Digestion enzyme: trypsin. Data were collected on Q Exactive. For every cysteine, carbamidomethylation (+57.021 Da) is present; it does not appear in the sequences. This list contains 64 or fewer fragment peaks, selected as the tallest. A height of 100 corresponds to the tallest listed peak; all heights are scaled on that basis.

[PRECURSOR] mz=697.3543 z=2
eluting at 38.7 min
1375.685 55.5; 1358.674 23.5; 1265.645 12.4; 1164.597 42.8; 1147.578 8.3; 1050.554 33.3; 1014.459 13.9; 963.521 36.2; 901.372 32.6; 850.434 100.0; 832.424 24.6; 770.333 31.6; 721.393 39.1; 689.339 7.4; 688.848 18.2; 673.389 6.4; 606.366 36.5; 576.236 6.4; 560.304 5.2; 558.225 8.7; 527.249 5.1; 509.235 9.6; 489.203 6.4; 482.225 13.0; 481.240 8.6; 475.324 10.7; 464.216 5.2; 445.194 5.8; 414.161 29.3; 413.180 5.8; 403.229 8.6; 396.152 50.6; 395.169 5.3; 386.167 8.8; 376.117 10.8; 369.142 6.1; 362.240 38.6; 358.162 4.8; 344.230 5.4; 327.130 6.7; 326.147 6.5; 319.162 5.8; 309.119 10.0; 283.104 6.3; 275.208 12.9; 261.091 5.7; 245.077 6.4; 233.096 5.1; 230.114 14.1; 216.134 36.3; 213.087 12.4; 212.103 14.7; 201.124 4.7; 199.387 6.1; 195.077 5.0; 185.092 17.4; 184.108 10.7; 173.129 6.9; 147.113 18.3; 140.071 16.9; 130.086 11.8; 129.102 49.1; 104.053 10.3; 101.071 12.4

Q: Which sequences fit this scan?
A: QTNSIEDMISKK
Match probability: 0.99

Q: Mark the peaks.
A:
101.071  a1
104.053  imm M
129.102  y1-H2O
130.086  y1-NH3
147.113  y1
173.129  internal SI-CO
201.124  internal SI
212.103  b2-H2O
213.087  b2-NH3
216.134  internal SK
230.114  b2
245.077  internal ED
275.208  y2
326.147  b3-H2O
327.130  b3-NH3
344.230  y3-H2O
358.162  internal IED
362.240  y3
376.117  internal EDM
413.180  b4-H2O
414.161  b4-NH3
445.194  internal SIED
475.324  y4
489.203  internal IEDM
527.249  b5-NH3
606.366  y5
688.848  parent-NH3++
721.393  y6
770.333  b7-H2O
832.424  y7-H2O
850.434  y7
901.372  b8-H2O
963.521  y8
1014.459  b9-H2O
1050.554  y9
1147.578  y10-NH3
1164.597  y10
1265.645  y11

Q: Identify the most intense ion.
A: The m/z 850.434 peak is y7, meaning the last 7 residues (EDMISKK), charge 1+.

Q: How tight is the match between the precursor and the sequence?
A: m/z calculated: 697.3532. Resulting error: +1.6 ppm.

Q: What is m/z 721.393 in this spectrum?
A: Peak m/z 721.393 -> y6: the last 6 residues (DMISKK), charge 1+.